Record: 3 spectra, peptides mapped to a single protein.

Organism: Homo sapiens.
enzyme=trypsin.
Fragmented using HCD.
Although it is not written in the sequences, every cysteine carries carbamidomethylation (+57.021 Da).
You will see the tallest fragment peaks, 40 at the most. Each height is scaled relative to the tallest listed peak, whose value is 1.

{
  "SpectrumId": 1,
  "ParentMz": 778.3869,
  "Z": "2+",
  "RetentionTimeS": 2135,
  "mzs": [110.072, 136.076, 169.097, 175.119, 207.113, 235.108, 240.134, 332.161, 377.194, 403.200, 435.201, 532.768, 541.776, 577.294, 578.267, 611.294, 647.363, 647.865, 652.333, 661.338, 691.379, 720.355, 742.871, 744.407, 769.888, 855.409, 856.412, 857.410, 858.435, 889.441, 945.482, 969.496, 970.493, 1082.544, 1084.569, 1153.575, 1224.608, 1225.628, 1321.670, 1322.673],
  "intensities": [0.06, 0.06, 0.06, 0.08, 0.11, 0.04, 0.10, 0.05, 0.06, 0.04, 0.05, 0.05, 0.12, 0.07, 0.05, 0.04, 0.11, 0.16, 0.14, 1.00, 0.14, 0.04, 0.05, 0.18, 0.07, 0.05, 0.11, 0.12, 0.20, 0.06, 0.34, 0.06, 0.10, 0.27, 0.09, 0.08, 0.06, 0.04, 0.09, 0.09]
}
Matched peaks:
- 175.12: y1
- 435.20: y3
- 647.36: y5
- 744.41: y6
- 945.48: y8
- 1082.54: y9
- 541.78: y9++
- 1153.58: y10
- 577.29: y10++
- 1224.61: y11
- 1321.67: y12
- 661.34: y12++
- 742.87: y13++
- 235.11: b2
- 332.16: b3
- 403.20: b4
- 611.29: b6
- 532.77: y9-H2O++
- 652.33: y12-H2O++
- 207.11: a2
- 169.10: int. PA
- 240.13: int. PAA
- 377.19: int. PAAH
- 578.27: int. PAAHSN
- 110.07: H immonium
- 136.08: Y immonium
- 1322.67: y12 isotope
Call: AYPAAHSNPVLMER, probability 0.99

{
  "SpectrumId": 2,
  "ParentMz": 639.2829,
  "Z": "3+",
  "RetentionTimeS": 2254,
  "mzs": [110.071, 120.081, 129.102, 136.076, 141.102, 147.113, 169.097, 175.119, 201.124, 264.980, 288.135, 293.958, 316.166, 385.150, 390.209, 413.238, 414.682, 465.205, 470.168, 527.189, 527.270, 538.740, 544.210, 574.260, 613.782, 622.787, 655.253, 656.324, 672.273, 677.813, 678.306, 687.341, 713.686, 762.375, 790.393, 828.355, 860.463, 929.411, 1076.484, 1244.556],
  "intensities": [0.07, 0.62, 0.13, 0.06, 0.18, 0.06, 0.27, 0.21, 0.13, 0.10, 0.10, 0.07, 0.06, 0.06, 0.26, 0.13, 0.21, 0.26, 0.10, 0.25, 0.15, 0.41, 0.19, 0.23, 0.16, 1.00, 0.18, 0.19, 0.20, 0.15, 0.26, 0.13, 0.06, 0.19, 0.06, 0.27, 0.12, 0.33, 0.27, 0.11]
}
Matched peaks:
- 175.12: y1
- 390.21: y4
- 527.27: y5
- 656.32: y6
- 828.36: y8
- 414.68: y8++
- 929.41: y9
- 465.21: y9++
- 1076.48: y10
- 538.74: y10++
- 574.26: y11++
- 1244.56: y12
- 622.79: y12++
- 544.21: b5
- 672.27: b6
- 316.17: y3-NH3
- 613.78: y12-H2O++
- 677.81: y13-H2O++
- 678.31: y13-NH3++
- 527.19: b5-NH3
- 655.25: b6-NH3
- 288.14: a3
- 141.10: int. PA-CO
- 169.10: int. PA
- 110.07: H immonium
- 120.08: F immonium
Call: (pyro)-QGFNNQPAFTGDEHGSAR, probability 0.99

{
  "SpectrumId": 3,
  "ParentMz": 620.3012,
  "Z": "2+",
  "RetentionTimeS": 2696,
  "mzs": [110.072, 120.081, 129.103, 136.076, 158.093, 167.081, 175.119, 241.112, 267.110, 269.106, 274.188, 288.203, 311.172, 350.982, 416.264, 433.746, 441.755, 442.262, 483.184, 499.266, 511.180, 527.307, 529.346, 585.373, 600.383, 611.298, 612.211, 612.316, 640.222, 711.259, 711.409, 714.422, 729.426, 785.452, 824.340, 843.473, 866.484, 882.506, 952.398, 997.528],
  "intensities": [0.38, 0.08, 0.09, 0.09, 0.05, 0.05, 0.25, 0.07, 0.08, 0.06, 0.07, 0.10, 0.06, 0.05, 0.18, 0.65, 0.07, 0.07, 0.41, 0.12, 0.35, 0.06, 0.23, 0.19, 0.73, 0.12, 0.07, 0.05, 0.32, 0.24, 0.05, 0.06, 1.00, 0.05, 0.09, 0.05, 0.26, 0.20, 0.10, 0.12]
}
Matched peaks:
- 175.12: y1
- 288.20: y2
- 416.26: y3
- 529.35: y4
- 600.38: y5
- 729.43: y6
- 866.48: y7
- 433.75: y7++
- 997.53: y8
- 499.27: y8++
- 511.18: b4
- 640.22: b5
- 711.26: b6
- 824.34: b7
- 952.40: b8
- 158.09: y1-NH3
- 711.41: y6-H2O
- 483.18: a4
- 611.30: precursor-H2O++
- 241.11: int. MH-CO
- 267.11: int. HE
- 269.11: int. MH
- 110.07: H immonium
Call: (pyro)-QMMHEALQLR, probability 0.99

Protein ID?
Mediator of RNA polymerase II transcription subunit 12-like protein (MED12L, Q86YW9).